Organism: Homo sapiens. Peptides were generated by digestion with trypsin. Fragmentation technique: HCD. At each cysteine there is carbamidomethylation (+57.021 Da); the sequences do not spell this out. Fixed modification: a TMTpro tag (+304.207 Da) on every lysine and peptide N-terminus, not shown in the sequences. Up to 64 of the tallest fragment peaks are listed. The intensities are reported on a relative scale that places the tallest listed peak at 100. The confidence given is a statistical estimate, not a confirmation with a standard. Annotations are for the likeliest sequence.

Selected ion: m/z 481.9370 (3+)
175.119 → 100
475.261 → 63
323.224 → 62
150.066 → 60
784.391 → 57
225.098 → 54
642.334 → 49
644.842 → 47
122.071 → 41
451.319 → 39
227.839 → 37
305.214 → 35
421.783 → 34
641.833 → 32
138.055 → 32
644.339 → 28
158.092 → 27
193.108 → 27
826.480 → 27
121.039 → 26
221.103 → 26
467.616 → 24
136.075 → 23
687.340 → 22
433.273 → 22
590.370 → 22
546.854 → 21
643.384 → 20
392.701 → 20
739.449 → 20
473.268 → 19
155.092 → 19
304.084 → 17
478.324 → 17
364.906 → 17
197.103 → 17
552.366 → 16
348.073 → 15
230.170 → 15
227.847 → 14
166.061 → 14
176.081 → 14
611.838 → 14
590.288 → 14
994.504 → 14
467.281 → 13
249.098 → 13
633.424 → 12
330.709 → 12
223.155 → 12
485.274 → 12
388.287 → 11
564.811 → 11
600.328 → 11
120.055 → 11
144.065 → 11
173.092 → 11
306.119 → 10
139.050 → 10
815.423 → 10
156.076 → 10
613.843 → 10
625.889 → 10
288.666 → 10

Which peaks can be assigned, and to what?
y1 +R 175.119, y5 475.261, y6 +D 590.288, y7 +P 687.340, y8 +P 784.391, y8^2 392.701, b1 +Q 433.273, b3^2 +AR 330.709, b6^2 +PPD 485.274, y1-NH3 158.092, y10-NH3 994.504, b3-NH3 643.384, b4-H2O 739.449, whole tag 305.214

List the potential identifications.
* QARPPDASAAR 99%

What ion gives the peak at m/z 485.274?
m/z 485.274 is labelled b6^2, which refers to the first 6 residues (QARPPD), charge 2+.

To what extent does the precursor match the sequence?
The error is -1.6 ppm relative to the theoretical m/z of 481.9378.

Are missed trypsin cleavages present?
None present.